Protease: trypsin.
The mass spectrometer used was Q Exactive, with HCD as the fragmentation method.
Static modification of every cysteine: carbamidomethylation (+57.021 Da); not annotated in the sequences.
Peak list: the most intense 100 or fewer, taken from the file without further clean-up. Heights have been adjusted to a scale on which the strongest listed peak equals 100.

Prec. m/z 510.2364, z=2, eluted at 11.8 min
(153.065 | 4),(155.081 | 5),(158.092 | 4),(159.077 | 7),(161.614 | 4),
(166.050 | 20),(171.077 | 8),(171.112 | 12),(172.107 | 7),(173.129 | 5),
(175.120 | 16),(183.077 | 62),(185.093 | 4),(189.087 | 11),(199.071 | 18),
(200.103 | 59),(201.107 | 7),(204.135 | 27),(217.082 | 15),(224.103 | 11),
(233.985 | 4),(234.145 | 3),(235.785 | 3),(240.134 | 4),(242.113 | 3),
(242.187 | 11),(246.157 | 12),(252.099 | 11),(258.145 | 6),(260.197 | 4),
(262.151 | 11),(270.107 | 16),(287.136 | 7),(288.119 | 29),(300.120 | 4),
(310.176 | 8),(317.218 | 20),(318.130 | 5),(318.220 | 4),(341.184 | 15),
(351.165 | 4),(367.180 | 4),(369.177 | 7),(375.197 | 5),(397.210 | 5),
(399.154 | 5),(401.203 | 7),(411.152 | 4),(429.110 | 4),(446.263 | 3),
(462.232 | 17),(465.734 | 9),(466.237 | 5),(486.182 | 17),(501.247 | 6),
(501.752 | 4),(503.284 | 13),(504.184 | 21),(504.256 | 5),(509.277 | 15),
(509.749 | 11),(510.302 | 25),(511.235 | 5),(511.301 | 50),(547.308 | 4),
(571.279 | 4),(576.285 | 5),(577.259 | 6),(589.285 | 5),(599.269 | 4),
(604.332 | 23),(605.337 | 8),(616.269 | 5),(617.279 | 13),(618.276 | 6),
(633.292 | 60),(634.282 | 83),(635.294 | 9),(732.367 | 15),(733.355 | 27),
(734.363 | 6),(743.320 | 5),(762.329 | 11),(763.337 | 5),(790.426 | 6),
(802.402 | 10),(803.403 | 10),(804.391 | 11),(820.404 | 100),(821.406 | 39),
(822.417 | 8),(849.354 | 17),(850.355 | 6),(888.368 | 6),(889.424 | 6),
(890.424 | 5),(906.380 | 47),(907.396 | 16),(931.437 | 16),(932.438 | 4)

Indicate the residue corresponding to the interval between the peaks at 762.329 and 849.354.
The gap equals 87.025 and corresponds to serine (S), which has a residue mass of 87.032.

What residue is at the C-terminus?
It is arginine (R).

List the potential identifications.
1. LGSEEEEAR (confidence 99%)

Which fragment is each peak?
175.120 y(1)
246.157 y(2)
375.197 y(3)
633.292 y(5)
762.329 y(6)
849.354 y(7)
906.380 y(8)
171.112 b(2)
258.145 b(3)
158.092 y(1)-NH3
616.269 y(5)-NH3
888.368 y(8)-H2O
240.134 b(3)-H2O
369.177 b(4)-H2O
763.337 y(6) iso1
850.355 y(7) iso1

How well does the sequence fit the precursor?
+1.5 ppm, based on a calculated m/z of 510.2356.